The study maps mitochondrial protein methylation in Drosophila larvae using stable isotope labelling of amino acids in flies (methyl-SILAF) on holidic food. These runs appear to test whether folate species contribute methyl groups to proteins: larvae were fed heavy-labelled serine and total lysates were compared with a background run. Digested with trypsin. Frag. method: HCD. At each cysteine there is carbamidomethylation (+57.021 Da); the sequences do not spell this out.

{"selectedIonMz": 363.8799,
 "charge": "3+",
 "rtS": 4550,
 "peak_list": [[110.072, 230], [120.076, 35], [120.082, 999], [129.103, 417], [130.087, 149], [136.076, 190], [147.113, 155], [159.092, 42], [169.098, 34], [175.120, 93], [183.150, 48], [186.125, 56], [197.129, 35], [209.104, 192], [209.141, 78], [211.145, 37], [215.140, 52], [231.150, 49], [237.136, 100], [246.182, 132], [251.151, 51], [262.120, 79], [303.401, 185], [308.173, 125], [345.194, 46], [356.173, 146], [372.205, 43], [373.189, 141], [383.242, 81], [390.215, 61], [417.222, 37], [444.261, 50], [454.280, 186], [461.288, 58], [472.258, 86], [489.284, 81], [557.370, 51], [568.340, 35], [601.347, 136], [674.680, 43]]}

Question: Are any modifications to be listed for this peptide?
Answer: No.

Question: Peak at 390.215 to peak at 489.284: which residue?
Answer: The spacing comes out at 99.069. That corresponds to valine (V), residue mass 99.068.

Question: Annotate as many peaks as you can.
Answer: 120.082: imm(F); 129.103: y1-H2O; 110.072: imm(H); 209.104: int. AH; 454.280: y4; 147.113: y1; 130.087: y1-NH3; 356.173: int. FAH; 373.189: b3-NH3; 601.347: y5; 246.182: y2; 308.173: int. AHV; 237.136: int. HV; 472.258: b8 2+; 383.242: y3; 489.284: b4; 262.120: int. FN; 209.141: int. HV-CO; 390.215: b3; 461.288: a4; 345.194: b6-H2O 2+; 372.205: b3-H2O

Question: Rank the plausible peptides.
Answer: {"KFNVFAHVK": "almost certain"}

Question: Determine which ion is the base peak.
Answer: m/z 120.082 is imm(F): the immonium ion of phenylalanine.

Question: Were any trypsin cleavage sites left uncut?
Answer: 1 in total, after K1.

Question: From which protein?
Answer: Uncharacterized protein, isoform D (anon-WO0242455.53, A1Z7S4), residues 14 to 22.